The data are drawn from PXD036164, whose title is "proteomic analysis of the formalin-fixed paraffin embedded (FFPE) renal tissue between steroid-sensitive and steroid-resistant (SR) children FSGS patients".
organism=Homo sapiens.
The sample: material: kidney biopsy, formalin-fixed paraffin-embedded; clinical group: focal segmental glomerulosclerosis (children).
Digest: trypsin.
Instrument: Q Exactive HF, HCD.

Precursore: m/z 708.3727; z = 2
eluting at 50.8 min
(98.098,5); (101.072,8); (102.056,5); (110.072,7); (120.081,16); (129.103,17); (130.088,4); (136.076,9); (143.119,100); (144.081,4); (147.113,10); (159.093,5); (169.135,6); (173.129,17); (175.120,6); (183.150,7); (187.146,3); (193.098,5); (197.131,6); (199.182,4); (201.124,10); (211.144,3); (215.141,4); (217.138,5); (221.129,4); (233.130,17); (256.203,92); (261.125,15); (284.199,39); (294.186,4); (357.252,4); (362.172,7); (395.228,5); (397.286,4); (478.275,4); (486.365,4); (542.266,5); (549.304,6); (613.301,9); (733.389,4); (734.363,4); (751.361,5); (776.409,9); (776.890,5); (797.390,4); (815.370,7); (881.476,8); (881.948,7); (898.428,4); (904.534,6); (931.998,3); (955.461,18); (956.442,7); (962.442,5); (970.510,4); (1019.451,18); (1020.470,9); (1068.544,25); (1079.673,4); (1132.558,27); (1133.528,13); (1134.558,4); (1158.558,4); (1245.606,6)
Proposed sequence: [Carbamidomethyl]-LLLGFSDAM[Oxidation]TFK - tentative; [Carbamidomethyl]-ILLGFSDAM[Oxidation]TFK - tentative
The sequence fits with Ile and with Leu.
Neutral mass: 1414.731 Da
Fragment assignments under the best match:
y1	147.113
y2	294.186
y3	395.228
y4	542.266
y5	613.301
y7	815.370
y8	962.442
y9	1019.451
y11	1245.606
b2	284.199
b3	397.286
y1-H2O	129.103
y1-NH3	130.088
y5-CH4SO	549.304
y7-CH4SO	751.361
y8-CH4SO	898.428
y9-CH4SO	955.461
y10-CH4SO	1068.544
a1	143.119
a2	256.203
imm F	120.081